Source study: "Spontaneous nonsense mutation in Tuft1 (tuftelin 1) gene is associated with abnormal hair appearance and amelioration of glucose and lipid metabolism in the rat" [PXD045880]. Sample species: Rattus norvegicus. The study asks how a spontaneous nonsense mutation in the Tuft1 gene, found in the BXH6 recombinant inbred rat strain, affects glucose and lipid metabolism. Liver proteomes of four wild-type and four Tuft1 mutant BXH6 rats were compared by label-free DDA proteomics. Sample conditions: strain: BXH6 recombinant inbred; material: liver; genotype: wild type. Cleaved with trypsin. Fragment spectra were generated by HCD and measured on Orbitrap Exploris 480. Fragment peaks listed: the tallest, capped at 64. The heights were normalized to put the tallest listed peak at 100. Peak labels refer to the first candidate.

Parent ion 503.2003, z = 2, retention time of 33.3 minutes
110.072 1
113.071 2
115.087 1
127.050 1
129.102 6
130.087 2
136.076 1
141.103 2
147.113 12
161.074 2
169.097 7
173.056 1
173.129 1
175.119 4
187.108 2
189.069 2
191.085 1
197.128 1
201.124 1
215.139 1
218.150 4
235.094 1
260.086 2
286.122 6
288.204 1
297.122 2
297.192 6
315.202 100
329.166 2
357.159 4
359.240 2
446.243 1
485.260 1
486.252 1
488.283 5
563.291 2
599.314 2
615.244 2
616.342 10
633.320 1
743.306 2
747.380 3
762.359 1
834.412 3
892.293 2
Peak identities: 110.072 -> H immonium, 175.119 -> y1, 235.094 -> a2, 615.244 -> y5, 743.306 -> y6, 892.293 -> y7
Peptide call: IC[Methylthio]QGC[Methylthio]PHR, 0.90
Modifications: methylthio (MMTS) blocking on C2 and methylthio (MMTS) blocking on C5
Elemental formula: C38H64N14O10S4
Theoretical neutral mass: 1004.3813 Da
Backbone bonds with an ion: 4 of 7
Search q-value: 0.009
Measured neutral mass: 1004.386 Da
Residues the ladder does not order: G4-H7